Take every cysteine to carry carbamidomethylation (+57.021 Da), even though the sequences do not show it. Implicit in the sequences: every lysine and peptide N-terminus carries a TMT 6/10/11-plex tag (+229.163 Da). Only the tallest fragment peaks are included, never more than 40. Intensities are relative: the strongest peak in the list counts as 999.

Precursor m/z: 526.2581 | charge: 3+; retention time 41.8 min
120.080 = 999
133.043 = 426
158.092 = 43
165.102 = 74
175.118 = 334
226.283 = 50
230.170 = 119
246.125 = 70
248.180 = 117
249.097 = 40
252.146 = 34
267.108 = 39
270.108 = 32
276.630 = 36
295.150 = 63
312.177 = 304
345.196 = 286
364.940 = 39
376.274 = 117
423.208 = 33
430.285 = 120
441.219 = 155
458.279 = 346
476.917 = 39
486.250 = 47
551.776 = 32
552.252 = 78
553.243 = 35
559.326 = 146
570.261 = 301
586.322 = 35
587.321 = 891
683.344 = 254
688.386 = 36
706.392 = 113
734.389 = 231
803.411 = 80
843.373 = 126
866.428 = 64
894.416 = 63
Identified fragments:
| m/z | ion |
|---|---|
| 175.118 | y1 |
| 312.177 | y2 |
| 441.219 | y3 |
| 570.261 | y4 |
| 683.344 | y5 |
| 843.373 | y6 |
| 345.196 | b1 |
| 458.279 | b2 |
| 587.321 | b3 |
| 734.389 | b4 |
| 894.416 | b5 |
| 158.092 | y1-NH3 |
| 295.150 | y2-NH3 |
| 423.208 | y3-H2O |
| 552.252 | y4-H2O |
| 276.630 | y4-H2O++ |
| 430.285 | a2 |
| 559.326 | a3 |
| 706.392 | a4 |
| 866.428 | a5 |
| 249.097 | internal EH-H2O |
| 267.108 | internal EH |
| 120.080 | immonium F |
| 133.043 | immonium C(cam) |
| 230.170 | intact tag |
Proposed peptide: DLEFCLEEHR (high, 99%)
Modifications: only the fixed ones
Error: -1.9 ppm
Explained intensity: 87%
Measured neutral mass: 1575.752 Da
Stretches of unproven order: none

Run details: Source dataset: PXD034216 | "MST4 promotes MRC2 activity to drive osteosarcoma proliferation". The sample was prepared from Homo sapiens. Recorded for this sample: strain: SaOS-2; material: osteosarcoma cells; tmt mix: MST4 overexpression and empty vector control, three replicates each. The proteins underwent trypsin digestion. For these measurements the instrument was Orbitrap Fusion and fragmentation was done by HCD.